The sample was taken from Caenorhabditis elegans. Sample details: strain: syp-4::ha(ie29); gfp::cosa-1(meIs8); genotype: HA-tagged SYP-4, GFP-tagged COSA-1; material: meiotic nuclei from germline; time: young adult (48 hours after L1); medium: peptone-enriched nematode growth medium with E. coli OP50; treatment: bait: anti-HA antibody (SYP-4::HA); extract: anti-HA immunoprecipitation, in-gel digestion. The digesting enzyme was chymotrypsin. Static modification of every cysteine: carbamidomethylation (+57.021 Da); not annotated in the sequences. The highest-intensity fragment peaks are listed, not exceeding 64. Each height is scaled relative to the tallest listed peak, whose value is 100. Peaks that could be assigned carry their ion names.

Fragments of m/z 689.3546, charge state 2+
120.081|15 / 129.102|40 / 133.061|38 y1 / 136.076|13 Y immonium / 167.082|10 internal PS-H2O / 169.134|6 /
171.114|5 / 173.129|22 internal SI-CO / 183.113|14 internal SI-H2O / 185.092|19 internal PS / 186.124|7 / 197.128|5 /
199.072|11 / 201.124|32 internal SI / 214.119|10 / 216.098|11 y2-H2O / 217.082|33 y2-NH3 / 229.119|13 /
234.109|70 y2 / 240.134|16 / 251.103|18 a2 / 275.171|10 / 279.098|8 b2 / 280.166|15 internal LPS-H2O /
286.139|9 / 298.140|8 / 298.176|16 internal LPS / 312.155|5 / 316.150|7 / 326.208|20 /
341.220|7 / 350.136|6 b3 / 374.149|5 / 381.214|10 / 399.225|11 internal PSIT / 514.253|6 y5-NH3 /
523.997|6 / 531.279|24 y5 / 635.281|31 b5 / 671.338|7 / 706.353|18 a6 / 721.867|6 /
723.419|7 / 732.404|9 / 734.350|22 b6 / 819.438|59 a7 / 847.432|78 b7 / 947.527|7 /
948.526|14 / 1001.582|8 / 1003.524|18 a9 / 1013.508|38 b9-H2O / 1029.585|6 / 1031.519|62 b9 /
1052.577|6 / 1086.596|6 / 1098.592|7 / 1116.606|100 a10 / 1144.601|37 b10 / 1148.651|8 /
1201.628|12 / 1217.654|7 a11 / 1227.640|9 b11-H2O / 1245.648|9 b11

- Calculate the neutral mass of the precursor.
  Result 1376.695 Da; calc: (m/z − 1.00728) × 2.

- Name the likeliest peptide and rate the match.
  DYAERVLPSITN (prob. 0.99)

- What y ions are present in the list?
  y1, y2 and y5.

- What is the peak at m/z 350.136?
  m/z 350.136 is due to b3, that is, the first 3 residues (DYA), charge 1+.

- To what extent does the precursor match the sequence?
  Referenced to the computed m/z of 689.3541, the error is +0.8 ppm.